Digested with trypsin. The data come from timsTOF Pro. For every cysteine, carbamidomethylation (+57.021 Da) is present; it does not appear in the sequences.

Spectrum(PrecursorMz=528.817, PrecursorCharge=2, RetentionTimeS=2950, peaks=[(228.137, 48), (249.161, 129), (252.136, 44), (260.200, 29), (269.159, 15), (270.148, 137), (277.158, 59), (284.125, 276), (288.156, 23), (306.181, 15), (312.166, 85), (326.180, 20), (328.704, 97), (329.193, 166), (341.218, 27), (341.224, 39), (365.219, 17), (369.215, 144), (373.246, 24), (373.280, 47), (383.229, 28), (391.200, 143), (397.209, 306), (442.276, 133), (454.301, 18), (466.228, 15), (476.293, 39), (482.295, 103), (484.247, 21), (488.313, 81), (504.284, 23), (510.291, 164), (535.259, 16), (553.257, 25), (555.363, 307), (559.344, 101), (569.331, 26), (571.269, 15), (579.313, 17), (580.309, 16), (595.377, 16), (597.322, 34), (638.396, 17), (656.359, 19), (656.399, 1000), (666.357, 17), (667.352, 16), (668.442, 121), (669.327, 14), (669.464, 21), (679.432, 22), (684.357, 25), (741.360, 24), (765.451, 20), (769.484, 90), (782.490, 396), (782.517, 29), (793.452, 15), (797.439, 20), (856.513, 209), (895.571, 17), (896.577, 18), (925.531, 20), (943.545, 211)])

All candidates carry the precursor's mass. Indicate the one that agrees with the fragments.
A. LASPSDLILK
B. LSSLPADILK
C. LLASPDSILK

Choose B, LSSLPADILK. b and y ion matches: 7 for A, 13 for B and 7 for C.

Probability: 99%
Annotation: y2 (260.200), y3 (373.280), y4 (488.313), y5 (559.344), y6 (656.399), y6^2 (328.704), y7 (769.484), y8 (856.513), y9 (943.545), b3 (288.156), b6 (569.331), b7 (684.357), b8 (797.439), y6-18 (638.396), y9-18 (925.531), b3-18 (270.148), b4-18 (383.229), b7-18 (666.357), a7 (656.359), internal-PAD (284.125), internal-SLPA (369.215), internal-LPAD (397.209), internal-PADIL (510.291)